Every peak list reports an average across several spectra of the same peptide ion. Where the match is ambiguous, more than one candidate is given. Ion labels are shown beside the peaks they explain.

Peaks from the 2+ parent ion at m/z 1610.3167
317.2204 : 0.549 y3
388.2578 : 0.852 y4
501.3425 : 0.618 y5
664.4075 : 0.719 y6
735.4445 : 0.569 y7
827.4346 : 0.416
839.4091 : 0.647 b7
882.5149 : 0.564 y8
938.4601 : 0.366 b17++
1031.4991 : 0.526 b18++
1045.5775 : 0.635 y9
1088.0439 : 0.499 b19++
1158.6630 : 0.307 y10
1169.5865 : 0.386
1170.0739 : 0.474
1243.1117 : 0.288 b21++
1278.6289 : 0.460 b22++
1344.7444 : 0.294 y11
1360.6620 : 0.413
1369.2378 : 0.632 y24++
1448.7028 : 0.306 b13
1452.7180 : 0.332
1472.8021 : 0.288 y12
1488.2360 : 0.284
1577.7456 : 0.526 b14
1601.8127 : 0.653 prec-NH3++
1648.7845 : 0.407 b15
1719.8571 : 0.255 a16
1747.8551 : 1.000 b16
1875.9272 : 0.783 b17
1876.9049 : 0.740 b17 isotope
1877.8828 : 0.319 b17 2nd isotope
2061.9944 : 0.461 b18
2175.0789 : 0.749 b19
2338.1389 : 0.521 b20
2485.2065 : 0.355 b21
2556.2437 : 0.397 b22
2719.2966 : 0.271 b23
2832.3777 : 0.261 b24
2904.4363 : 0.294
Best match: YGFDISRPAQNAQEAVQWLYFAYLAAVK
Confidence in the match: firm
Molecular formula: C152H219N37O41
Calculated monoisotopic mass: 3218.6189 Da
Bond coverage: 15 of 27
Stretches of unproven order: Y1-D4, I5-R7, P8-Q13, A26-K28

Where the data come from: Source species: Escherichia coli. Fragmented using HCD.